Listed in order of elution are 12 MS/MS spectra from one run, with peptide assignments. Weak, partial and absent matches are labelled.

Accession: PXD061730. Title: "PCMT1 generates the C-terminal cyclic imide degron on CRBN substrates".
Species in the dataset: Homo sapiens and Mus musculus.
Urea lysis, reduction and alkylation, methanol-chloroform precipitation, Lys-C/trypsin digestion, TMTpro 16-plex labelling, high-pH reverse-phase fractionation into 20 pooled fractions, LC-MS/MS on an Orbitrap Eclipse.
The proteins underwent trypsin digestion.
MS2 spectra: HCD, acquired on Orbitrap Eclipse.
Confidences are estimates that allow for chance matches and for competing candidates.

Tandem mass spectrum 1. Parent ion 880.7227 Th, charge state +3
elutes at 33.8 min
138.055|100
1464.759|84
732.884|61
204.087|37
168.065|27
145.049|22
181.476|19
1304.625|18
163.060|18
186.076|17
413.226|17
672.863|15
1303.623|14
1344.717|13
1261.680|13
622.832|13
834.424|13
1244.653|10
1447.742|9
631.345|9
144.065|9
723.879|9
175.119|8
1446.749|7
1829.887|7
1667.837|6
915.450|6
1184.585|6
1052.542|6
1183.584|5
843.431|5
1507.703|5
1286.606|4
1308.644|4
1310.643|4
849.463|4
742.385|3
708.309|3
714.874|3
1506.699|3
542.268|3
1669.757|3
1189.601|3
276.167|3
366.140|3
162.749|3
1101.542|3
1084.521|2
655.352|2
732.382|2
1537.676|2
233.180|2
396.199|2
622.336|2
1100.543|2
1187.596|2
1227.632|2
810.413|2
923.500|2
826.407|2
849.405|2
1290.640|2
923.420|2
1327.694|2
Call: [TMTpro]-N[Glycan:HexNAc2Hex6]TSLEHTR, probability 90%
Protein: Protein disulfide-isomerase TMX3 (Tmx3, Q8BXZ1); Protein's organism: Mus musculus; Neutral mass: 2639.146 Da; Order not fixed by the main ion series: none
Ions assigned: 138.055 [HexNAc fragment oxonium], 144.065 [HexNAc fragment oxonium], 168.065 [HexNAc-2H2O oxonium], 175.119 [y1+], 186.076 [HexNAc-H2O oxonium], 204.087 [HexNAc oxonium], 276.167 [y2+], 366.140 [HexHexNAc oxonium], 396.199 [y3-NH3+], 413.226 [y3+], 542.268 [y4+], 631.345 [Y0++], 655.352 [y5+], 732.884 [Y1++], 742.385 [y6+], 826.407 [y7-NH3+], 834.424 [Y2++], 843.431 [y7+], 849.463 [b5+], 915.450 [Y3++], 1261.680 [Y0+], 1464.759 [Y1+], 1667.837 [Y2+], 1829.887 [Y3+]

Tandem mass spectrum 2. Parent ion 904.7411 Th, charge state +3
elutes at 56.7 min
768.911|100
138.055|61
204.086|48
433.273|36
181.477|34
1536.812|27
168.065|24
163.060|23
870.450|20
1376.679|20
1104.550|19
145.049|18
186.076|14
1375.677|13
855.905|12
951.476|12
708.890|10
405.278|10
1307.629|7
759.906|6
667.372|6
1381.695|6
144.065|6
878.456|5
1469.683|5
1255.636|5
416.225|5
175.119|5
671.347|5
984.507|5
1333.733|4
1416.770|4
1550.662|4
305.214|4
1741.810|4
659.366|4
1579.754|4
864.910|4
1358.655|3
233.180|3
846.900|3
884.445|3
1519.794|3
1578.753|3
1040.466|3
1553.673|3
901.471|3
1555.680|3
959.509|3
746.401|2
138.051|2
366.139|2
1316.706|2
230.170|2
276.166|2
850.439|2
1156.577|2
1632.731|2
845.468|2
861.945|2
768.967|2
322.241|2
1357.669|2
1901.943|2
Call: [TMTpro]-QPESVN[Glycan:HexNAc2Hex6]VTR, probability 90%
Protein: Tyrosine-protein kinase Mer (Mertk, Q60805); Protein's organism: Mus musculus; Neutral mass: 2711.201 Da; Order not fixed by the main ion series: P2-E3
Ions assigned: 138.055 [HexNAc fragment oxonium], 144.065 [HexNAc fragment oxonium], 168.065 [HexNAc-2H2O oxonium], 175.119 [y1+], 186.076 [HexNAc-H2O oxonium], 204.086 [HexNAc oxonium], 276.166 [y2+], 305.214 [whole tag], 366.139 [HexHexNAc oxonium], 405.278 [a1+], 433.273 [b1+], 659.366 [b3+], 667.372 [Y0++], 746.401 [b4+], 768.911 [Y1++], 845.468 [b5+], 870.450 [Y2++], 884.445 [y8-NH3+], 901.471 [y8+], 951.476 [Y3++], 959.509 [b6+], 1333.733 [Y0+], 1536.812 [Y1+], 1901.943 [Y3+]

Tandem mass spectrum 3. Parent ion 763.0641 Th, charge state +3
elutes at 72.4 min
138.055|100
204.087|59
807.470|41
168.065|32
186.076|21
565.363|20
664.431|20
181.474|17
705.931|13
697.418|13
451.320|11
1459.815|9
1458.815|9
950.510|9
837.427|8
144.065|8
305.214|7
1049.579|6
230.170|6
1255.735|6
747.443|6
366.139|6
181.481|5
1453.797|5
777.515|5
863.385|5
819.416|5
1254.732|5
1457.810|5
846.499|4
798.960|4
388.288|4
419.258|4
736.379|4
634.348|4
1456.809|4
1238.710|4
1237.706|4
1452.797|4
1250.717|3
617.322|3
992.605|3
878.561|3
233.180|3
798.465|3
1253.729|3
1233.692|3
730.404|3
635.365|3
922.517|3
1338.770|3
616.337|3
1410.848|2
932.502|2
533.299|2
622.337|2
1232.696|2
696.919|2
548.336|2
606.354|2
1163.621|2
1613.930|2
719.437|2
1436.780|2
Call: [TMTpro]-NNTIVNK[TMTpro], glycosylated (about 876 Da of glycan, composition uncertain), probability 90%
Neutral mass: 2286.170 Da
Ions assigned: 138.055 [HexNAc fragment oxonium], 144.065 [HexNAc fragment oxonium], 168.065 [HexNAc-2H2O oxonium], 186.076 [HexNAc-H2O oxonium], 204.087 [HexNAc oxonium], 305.214 [whole tag], 366.139 [HexHexNAc oxonium], 419.258 [b1+], 451.320 [y1+], 533.299 [b2+], 548.336 [y2-NH3+], 565.363 [y2+], 606.354 [a3+], 616.337 [b3-H2O+], 617.322 [b3-NH3+], 634.348 [b3+], 664.431 [y3+], 705.931 [Y0++], 730.404 [b4-NH3+], 777.515 [y4+], 807.470 [Y1++], 846.499 [b5+], 878.561 [y5+], 992.605 [y6+], 1410.848 [Y0+], 1613.930 [Y1+]

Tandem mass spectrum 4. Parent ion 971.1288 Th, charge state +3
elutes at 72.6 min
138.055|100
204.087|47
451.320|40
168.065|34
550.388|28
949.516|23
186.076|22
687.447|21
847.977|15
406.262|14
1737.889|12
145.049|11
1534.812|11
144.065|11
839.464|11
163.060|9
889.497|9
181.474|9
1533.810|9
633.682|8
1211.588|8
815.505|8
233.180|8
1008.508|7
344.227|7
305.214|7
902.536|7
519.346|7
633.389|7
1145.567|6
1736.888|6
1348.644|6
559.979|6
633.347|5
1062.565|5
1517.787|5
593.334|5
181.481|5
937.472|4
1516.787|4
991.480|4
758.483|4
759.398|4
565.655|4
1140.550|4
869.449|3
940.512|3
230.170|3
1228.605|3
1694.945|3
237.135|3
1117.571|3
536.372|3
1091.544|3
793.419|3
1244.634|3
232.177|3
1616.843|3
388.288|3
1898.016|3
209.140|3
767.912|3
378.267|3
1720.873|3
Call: [TMTpro]-TLN[Glycan:HexNAc2Hex5]C[Carbamidomethyl]SGAHVK[TMTpro], probability 90%
Protein: Disintegrin and metalloproteinase domain-containing protein 22 (Adam22, Q9R1V6); Protein's organism: Mus musculus; Neutral mass: 2910.365 Da; Order not fixed by the main ion series: none
Ions assigned: 138.055 [HexNAc fragment oxonium], 144.065 [HexNAc fragment oxonium], 168.065 [HexNAc-2H2O oxonium], 186.076 [HexNAc-H2O oxonium], 204.087 [HexNAc oxonium], 209.140 [internal-HV-CO], 237.135 [internal-HV], 305.214 [whole tag], 344.227 [y3++], 378.267 [a1+], 406.262 [b1+], 451.320 [y1+], 519.346 [b2+], 550.388 [y2+], 565.655 [Y0+++], 633.347 [Y1+++], 633.389 [b3+], 633.682 [Y1+++ 13C], 687.447 [y3+], 758.483 [y4+], 793.419 [b4+], 815.505 [y5+], 847.977 [Y0++], 902.536 [y6+], 937.472 [b6+], 949.516 [Y1++], 991.480 [b7-NH3+], 1008.508 [b7+], 1062.565 [y7+], 1117.571 [a8+], 1145.567 [b8+], 1244.634 [b9+], 1694.945 [Y0+], 1898.016 [Y1+]

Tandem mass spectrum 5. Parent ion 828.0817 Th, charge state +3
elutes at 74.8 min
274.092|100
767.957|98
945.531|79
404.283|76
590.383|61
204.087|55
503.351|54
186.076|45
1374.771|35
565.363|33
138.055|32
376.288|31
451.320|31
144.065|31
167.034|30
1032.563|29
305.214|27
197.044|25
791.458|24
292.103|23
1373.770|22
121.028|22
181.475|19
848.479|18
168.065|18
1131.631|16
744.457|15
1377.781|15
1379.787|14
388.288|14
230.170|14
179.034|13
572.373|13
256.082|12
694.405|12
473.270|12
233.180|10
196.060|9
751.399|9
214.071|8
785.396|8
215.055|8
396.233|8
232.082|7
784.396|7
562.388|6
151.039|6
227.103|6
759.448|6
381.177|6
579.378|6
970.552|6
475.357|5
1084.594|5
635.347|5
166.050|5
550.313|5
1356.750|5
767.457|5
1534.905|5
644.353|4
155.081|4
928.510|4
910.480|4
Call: [TMTpro]-VVS[Glycan:O-HexNAc1Hex1NeuAc2]PGPENK[TMTpro], probability 90%
Neutral mass: 2481.223 Da; Order not fixed by the main ion series: none
Ions assigned: 138.055 [HexNAc fragment oxonium], 144.065 [HexNAc fragment oxonium], 155.081 [internal-PG], 168.065 [HexNAc-2H2O oxonium], 186.076 [HexNAc-H2O oxonium], 204.087 [HexNAc oxonium], 227.103 [internal-PE], 274.092 [NeuAc-H2O oxonium], 292.103 [NeuAc oxonium], 305.214 [whole tag], 376.288 [a1+], 381.177 [internal-PGPE], 396.233 [y4++], 404.283 [b1+], 451.320 [y1+], 473.270 [y6++], 475.357 [a2+], 503.351 [b2+], 562.388 [a3+], 565.363 [y2+], 572.373 [b3-H2O+], 590.383 [b3+], 694.405 [y3+], 744.457 [b5+], 767.957 [Y0++], 791.458 [y4+], 848.479 [y5+], 928.510 [y6-NH3+], 945.531 [y6+], 970.552 [b7+], 1032.563 [y7+], 1084.594 [b8+], 1131.631 [y8+], 1534.905 [Y0+]

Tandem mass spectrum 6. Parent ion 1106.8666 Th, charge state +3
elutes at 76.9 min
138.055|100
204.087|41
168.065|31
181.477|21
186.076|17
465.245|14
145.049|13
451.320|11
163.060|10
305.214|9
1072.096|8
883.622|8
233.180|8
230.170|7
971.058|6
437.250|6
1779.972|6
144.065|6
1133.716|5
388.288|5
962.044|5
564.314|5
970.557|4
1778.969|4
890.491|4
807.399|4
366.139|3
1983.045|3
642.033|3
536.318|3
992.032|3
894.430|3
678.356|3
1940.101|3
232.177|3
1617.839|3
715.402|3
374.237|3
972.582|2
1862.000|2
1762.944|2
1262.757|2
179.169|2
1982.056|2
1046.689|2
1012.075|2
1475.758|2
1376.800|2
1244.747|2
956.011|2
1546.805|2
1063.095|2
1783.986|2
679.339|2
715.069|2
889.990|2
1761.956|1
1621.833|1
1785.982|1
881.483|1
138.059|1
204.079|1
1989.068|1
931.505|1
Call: [TMTpro]-C[Carbamidomethyl]VN[Glycan:HexNAc2Hex6]ESYK[TMTpro]K[TMTpro], probability 90%
Protein: Palmitoyl-protein thioesterase 1 (Ppt1, O88531); Protein's organism: Mus musculus; Neutral mass: 3317.578 Da; Order not fixed by the main ion series: none
Ions assigned: 138.055 [HexNAc fragment oxonium], 144.065 [HexNAc fragment oxonium], 168.065 [HexNAc-2H2O oxonium], 186.076 [HexNAc-H2O oxonium], 204.087 [HexNAc oxonium], 305.214 [whole tag], 366.139 [HexHexNAc oxonium], 437.250 [a1+], 451.320 [y1+], 465.245 [b1+], 536.318 [a2+], 564.314 [b2+], 678.356 [b3+], 715.069 [Y1+++], 715.402 [Y1+++ 13C], 807.399 [b4+], 883.622 [y2+], 894.430 [b5+], 970.557 [Y0++], 971.058 [Y0++ 13C], 1046.689 [y3+], 1072.096 [Y1++], 1133.716 [y4+], 1244.747 [y5-H2O+], 1262.757 [y5+], 1376.800 [y6+], 1940.101 [Y0+]

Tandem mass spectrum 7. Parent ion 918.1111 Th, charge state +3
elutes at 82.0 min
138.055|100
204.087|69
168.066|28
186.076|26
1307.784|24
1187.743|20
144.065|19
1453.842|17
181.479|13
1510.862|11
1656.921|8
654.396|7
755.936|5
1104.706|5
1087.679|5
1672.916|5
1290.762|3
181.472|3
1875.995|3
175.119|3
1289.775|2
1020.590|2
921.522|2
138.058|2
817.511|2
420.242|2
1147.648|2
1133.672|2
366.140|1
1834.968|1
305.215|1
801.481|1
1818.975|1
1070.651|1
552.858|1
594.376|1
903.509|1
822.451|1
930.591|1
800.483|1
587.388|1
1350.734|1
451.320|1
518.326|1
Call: [TMTpro]-N[Glycan:HexNAc5Hex3Fuc1]VTVVLR, probability 90%
Protein: Lysosome-associated membrane glycoprotein 1 (Lamp1, P11438); Protein's organism: Mus musculus; Neutral mass: 2751.311 Da; Order not fixed by the main ion series: N1-V2, T3-V5
Ions assigned: 138.055 [HexNAc fragment oxonium], 144.065 [HexNAc fragment oxonium], 168.066 [HexNAc-2H2O oxonium], 175.119 [y1+], 186.076 [HexNAc-H2O oxonium], 204.087 [HexNAc oxonium], 305.215 [whole tag], 366.140 [HexHexNAc oxonium], 518.326 [b2+], 552.858 [Y0++], 587.388 [y5+], 654.396 [Y1++], 755.936 [Y2++], 800.483 [b5-NH3+], 817.511 [b5+], 930.591 [b6+], 1104.706 [Y0+], 1307.784 [Y1+], 1453.842 [Y1+Fuc+], 1510.862 [Y2+], 1656.921 [Y2+Fuc+], 1672.916 [Y3+], 1834.968 [Y4+]

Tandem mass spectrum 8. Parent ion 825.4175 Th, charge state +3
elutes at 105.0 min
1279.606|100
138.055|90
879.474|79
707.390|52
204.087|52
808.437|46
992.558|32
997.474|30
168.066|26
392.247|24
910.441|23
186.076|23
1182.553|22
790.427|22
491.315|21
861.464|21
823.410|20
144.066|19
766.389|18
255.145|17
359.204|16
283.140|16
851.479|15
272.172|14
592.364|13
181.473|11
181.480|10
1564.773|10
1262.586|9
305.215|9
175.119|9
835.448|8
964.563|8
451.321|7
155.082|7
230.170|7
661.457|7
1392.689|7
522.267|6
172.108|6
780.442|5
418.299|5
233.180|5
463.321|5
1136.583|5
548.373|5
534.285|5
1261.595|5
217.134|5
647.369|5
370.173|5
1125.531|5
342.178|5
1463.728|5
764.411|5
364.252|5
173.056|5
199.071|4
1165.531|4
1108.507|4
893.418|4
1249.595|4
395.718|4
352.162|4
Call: unassigned
Neutral mass: 2473.231 Da

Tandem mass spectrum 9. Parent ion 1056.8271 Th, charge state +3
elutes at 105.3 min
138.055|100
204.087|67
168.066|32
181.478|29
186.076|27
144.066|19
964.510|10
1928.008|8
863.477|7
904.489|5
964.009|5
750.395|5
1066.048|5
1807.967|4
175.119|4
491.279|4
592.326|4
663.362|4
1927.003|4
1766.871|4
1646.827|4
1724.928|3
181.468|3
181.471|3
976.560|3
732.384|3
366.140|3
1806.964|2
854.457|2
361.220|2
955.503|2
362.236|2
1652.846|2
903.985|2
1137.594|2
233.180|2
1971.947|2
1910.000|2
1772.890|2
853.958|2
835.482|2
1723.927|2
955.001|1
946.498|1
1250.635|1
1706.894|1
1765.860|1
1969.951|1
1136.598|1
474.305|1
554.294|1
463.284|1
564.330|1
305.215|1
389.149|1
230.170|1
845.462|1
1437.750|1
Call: [TMTpro]-GETASLLC[Carbamidomethyl]NISVR with an N-glycan of about 1445 Da, composition not settled, probability 90%
Neutral mass: 3167.459 Da
Ions assigned: 138.055 [HexNAc fragment oxonium], 144.066 [HexNAc fragment oxonium], 168.066 [HexNAc-2H2O oxonium], 175.119 [y1+], 186.076 [HexNAc-H2O oxonium], 204.087 [HexNAc oxonium], 305.215 [whole tag], 361.220 [y3+], 362.236 [b1+], 366.140 [HexHexNAc oxonium], 463.284 [a2+], 474.305 [y4+], 491.279 [b2+], 564.330 [a3+], 592.326 [b3+], 663.362 [b4+], 732.384 [b5-H2O+], 750.395 [b5+], 835.482 [a6+], 845.462 [b6-H2O+], 863.477 [b6+], 964.009 [Y1++], 964.510 [Y1++ 13C], 976.560 [b7+], 1136.598 [b8+], 1250.635 [b9+], 1723.927 [Y0+], 1724.928 [Y0+ 13C], 1927.003 [Y1+], 1928.008 [Y1+ 13C]

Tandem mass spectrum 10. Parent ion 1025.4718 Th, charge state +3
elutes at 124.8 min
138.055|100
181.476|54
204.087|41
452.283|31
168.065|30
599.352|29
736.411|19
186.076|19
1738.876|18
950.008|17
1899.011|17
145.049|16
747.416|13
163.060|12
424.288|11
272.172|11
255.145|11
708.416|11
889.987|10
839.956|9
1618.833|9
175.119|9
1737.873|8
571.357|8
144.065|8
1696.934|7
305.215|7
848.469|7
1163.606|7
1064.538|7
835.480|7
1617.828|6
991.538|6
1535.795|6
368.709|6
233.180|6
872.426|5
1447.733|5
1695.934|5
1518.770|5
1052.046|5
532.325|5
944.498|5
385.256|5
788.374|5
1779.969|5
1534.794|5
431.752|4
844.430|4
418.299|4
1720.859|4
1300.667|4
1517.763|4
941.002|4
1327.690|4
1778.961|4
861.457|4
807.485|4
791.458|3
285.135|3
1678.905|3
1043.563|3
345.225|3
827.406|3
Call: [TMTpro]-FFHVN[Glycan:HexNAc2Hex6]GSAFLPR, probability 90%
Protein: BTB/POZ domain-containing protein 17 (Btbd17, Q9DB72); Protein's organism: Mus musculus; Neutral mass: 3073.394 Da; Order not fixed by the main ion series: G6-A8
Ions assigned: 138.055 [HexNAc fragment oxonium], 144.065 [HexNAc fragment oxonium], 168.065 [HexNAc-2H2O oxonium], 175.119 [y1+], 186.076 [HexNAc-H2O oxonium], 204.087 [HexNAc oxonium], 255.145 [y2-NH3+], 272.172 [y2+], 285.135 [internal-FH], 305.215 [whole tag], 368.709 [b3++], 385.256 [y3+], 424.288 [a1+], 452.283 [b1+], 532.325 [y4+], 571.357 [a2+], 599.352 [b2+], 708.416 [a3+], 736.411 [b3+], 747.416 [y7+], 807.485 [a4+], 835.480 [b4+], 844.430 [y8-NH3+], 848.469 [Y0++], 861.457 [y8+], 950.008 [Y1++], 1695.934 [Y0+], 1696.934 [Y0+ 13C], 1899.011 [Y1+]

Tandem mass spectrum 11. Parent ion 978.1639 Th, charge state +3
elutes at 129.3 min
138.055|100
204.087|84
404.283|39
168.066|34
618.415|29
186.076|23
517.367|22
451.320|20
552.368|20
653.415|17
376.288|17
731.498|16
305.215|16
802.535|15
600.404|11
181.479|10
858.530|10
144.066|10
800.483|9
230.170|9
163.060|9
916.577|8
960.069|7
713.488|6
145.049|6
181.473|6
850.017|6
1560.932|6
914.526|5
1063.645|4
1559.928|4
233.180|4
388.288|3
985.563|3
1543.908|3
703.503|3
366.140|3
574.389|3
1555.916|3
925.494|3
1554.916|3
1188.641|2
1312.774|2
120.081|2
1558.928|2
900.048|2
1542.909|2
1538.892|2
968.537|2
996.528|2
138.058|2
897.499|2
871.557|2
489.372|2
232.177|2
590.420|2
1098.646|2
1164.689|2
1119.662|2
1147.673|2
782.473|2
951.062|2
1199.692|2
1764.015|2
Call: [TMTpro]-VLTLAN[Glycan:HexNAc2Hex5]FTTK[TMTpro], probability 90%
Protein: Thy-1 membrane glycoprotein (Thy1, P01831); Protein's organism: Mus musculus; Neutral mass: 2931.470 Da; Order not fixed by the main ion series: none
Ions assigned: 120.081 [imm. F], 138.055 [HexNAc fragment oxonium], 144.066 [HexNAc fragment oxonium], 168.066 [HexNAc-2H2O oxonium], 186.076 [HexNAc-H2O oxonium], 204.087 [HexNAc oxonium], 305.215 [whole tag], 366.140 [HexHexNAc oxonium], 376.288 [a1+], 404.283 [b1+], 451.320 [y1+], 489.372 [a2+], 517.367 [b2+], 552.368 [y2+], 590.420 [a3+], 600.404 [b3-H2O+], 618.415 [b3+], 653.415 [y3+], 703.503 [a4+], 713.488 [b4-H2O+], 731.498 [b4+], 782.473 [y4-H2O+], 800.483 [y4+], 802.535 [b5+], 858.530 [Y0++], 897.499 [y5-NH3+], 914.526 [y5+], 916.577 [b6+], 960.069 [Y1++], 968.537 [y6-NH3+], 985.563 [y6+], 1063.645 [b7+], 1098.646 [y7+], 1147.673 [b8-NH3+], 1164.689 [b8+], 1199.692 [y8+], 1312.774 [y9+]

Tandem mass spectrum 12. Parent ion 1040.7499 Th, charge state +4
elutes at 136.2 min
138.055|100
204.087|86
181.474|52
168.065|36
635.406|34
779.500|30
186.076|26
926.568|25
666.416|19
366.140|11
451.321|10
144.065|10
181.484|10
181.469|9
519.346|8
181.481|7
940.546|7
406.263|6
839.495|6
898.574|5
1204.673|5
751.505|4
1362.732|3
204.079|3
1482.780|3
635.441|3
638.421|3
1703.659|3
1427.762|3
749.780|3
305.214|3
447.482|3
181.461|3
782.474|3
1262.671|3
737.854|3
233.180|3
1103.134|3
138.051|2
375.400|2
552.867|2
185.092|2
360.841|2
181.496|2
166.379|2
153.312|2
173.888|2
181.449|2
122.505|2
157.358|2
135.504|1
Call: [TMTpro]-TLFLFPNQTGFPSK[TMTpro], glycosylated (about 1955 Da of glycan, composition uncertain), probability 90%
Neutral mass: 4158.970 Da
Ions assigned: 138.055 [HexNAc fragment oxonium], 144.065 [HexNAc fragment oxonium], 168.065 [HexNAc-2H2O oxonium], 185.092 [internal-PS], 186.076 [HexNAc-H2O oxonium], 204.087 [HexNAc oxonium], 305.214 [whole tag], 366.140 [HexHexNAc oxonium], 406.263 [b1+], 451.321 [y1+], 519.346 [b2+], 635.406 [y3+], 638.421 [a3+], 666.416 [b3+], 751.505 [a4+], 779.500 [b4+], 782.474 [y4+], 839.495 [y5+], 898.574 [a5+], 926.568 [b5+], 940.546 [y6+], 1103.134 [Y0++], 1204.673 [Y1++], 1262.671 [y9-NH3+]